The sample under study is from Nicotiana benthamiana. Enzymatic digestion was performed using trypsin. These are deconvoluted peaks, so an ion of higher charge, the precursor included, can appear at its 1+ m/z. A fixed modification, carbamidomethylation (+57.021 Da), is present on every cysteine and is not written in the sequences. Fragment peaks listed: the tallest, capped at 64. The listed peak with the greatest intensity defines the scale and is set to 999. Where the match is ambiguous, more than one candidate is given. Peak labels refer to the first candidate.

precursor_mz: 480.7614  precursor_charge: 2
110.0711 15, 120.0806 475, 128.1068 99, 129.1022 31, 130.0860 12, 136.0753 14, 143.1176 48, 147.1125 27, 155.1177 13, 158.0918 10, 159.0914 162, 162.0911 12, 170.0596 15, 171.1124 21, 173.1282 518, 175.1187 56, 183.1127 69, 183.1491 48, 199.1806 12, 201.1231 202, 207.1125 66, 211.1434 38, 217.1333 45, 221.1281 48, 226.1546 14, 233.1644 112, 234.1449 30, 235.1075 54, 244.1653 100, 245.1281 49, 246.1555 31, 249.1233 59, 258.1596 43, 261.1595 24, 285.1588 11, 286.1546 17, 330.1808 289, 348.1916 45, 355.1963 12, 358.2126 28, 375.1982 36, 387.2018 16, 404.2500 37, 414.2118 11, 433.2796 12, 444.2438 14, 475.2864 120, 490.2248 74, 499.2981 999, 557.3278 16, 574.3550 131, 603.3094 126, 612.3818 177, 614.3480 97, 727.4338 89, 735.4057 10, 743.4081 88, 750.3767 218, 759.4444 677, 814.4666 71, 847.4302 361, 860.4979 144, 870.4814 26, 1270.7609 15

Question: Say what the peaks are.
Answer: 120.0806: imm(F), 158.0918: y1-NH3+, 175.1187: y1+, 183.1491: a2+, 211.1434: b2+, 246.1555: y2+, 358.2126: b3+, 375.1982: y3+, 490.2248: y4+, 603.3094: y5+, 750.3767: y6+, 847.4302: y7+

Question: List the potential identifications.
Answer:
* LPFIDEAR, almost certain